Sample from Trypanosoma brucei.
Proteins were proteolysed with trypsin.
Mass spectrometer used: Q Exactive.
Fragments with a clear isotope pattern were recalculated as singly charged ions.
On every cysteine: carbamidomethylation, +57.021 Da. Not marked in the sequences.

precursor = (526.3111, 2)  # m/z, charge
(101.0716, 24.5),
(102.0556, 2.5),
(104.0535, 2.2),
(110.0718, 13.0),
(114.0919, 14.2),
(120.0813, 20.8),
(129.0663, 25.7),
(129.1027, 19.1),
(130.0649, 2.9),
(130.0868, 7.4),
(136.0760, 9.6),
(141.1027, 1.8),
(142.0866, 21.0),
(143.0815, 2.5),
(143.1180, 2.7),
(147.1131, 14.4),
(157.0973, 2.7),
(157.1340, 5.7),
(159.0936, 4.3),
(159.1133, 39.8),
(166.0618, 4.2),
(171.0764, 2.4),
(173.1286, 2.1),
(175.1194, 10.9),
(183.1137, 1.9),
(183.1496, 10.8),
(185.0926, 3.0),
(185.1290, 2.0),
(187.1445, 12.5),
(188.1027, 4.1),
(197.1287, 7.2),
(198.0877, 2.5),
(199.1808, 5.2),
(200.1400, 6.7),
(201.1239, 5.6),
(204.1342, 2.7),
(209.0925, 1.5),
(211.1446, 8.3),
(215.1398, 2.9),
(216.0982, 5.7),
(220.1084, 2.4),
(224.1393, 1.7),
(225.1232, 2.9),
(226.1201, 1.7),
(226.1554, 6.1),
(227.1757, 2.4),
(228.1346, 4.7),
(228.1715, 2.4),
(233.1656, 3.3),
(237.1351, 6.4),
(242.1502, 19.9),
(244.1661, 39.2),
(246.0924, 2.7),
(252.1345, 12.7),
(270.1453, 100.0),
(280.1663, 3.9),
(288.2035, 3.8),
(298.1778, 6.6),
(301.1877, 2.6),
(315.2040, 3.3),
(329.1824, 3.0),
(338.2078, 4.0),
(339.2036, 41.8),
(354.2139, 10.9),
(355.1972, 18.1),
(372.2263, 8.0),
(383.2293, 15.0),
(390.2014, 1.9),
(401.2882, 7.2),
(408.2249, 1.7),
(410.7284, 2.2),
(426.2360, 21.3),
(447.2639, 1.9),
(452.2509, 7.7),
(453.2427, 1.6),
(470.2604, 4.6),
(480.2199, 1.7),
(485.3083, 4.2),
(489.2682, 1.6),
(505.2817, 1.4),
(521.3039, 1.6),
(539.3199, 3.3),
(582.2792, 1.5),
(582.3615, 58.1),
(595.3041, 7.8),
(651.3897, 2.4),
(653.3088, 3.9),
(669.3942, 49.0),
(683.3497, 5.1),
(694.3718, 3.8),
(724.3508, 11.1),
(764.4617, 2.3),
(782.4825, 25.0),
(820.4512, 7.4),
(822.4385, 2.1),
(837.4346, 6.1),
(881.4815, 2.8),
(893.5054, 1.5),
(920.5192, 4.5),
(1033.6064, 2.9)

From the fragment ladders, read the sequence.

With m/z 526.3111 and charge 2+, the precursor has a neutral mass of 1050.608 Da.

y ladder as read from the C-terminus, with water plus a proton (19.018) as the base:
y1 147.1131: +128.0953 = K
y2 244.1661: +97.0530 = P
y3 372.2263: +128.0602 = Q
y4 485.3083: +113.0820 = L/I
y5 582.3615: +97.0532 = P
y6 669.3942: +87.0327 = S
y7 782.4825: +113.0883 = L/I
Step from the final y ion to the whole peptide (MH+): 269.13 = residues not identified by this step

In the b series, reading runs from the N-terminus and begins at a proton (1.007):
b1 142.0866: +141.0793 = L/I with the terminal +27.99
b2 270.1453: +128.0587 = Q
b3 383.2293: +113.0840 = L/I
b4 470.2604: +87.0311 = S

Answer: the peptide is [Formyl]-LQLSPIQPK, with calculated mass 1050.607 Da. Caveat: nothing in these steps tells L from I.

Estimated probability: 0.90
Assignments: 101.0716 imm Q | 114.0919 a1 | 129.1027 y1-H2O | 130.0868 y1-NH3 | 142.0866 b1 | 147.1131 y1 | 157.0973 internal SP-CO | 173.1286 internal LS-CO | 183.1137 internal LS-H2O | 183.1496 internal PI-CO | 185.0926 internal SP | 201.1239 internal LS | 211.1446 internal PI | 226.1201 internal QP | 226.1554 y2-H2O | 242.1502 a2 | 244.1661 y2 | 252.1345 b2-H2O | 270.1453 b2 | 280.1663 internal LSP-H2O | 298.1778 internal LSP | 329.1824 internal QLS | 339.2036 internal PIQ | 354.2139 y3-H2O | 355.1972 y3-NH3 | 372.2263 y3 | 383.2293 b3 | 426.2360 internal QLSP | 447.2639 y8-NH3++ | 452.2509 b4-H2O | 470.2604 b4 | 485.3083 y4 | 582.3615 y5 | 651.3897 y6-H2O | 669.3942 y6 | 764.4617 y7-H2O | 782.4825 y7 | 893.5054 y8-NH3